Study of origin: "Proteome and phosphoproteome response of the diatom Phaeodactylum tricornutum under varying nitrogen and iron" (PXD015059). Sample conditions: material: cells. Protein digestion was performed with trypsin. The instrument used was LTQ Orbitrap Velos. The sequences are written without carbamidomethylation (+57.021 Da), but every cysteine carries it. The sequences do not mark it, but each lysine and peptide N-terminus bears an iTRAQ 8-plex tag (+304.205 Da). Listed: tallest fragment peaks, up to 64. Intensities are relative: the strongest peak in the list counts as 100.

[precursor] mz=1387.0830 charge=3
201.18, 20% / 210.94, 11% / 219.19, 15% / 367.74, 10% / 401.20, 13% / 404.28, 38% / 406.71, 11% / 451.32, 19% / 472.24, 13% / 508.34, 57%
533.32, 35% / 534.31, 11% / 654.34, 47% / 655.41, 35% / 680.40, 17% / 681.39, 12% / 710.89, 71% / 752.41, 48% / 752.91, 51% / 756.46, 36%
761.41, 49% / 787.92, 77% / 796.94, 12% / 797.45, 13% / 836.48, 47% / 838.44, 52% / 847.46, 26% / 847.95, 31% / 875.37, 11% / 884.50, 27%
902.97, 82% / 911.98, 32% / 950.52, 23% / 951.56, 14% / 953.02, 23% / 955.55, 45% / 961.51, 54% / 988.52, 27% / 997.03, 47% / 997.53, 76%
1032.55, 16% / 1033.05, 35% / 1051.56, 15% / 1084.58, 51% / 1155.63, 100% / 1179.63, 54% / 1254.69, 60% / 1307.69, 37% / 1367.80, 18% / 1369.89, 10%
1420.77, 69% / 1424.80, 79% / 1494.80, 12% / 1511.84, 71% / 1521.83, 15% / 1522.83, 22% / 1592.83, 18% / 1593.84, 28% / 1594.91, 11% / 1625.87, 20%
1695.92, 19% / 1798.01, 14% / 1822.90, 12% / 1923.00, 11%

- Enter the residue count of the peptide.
  Peptide length = 35 residues.

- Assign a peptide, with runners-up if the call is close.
  VEFGVNTQQLTATEVAALSVTALSGLVAEAQTFGK (confidence 99%)

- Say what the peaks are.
  401.20 (int. ATEV), 404.28 (b1), 451.32 (y1), 508.34 (y2), 533.32 (b2), 655.41 (y3), 680.40 (b3), 756.46 (y4), 836.48 (b5), 884.50 (y5), 950.52 (b6), 955.55 (y6), 1051.56 (b7), 1084.58 (y7), 1155.63 (y8), 1179.63 (b8), 1254.69 (y9), 1307.69 (b9), 1367.80 (y10), 1420.77 (b10), 1424.80 (y11), 1494.80 (y12-NH3), 1511.84 (y12), 1521.83 (b11), 1522.83 (b11 M+1), 1592.83 (b12), 1593.84 (b12 M+1)

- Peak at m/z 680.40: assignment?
  The peak at m/z 680.40 belongs to b3, i.e. the first 3 residues (VEF), charge 1+.

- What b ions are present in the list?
  b1, b2, b3, b5, b6, b7, b8, b9, b10, b11 and b12.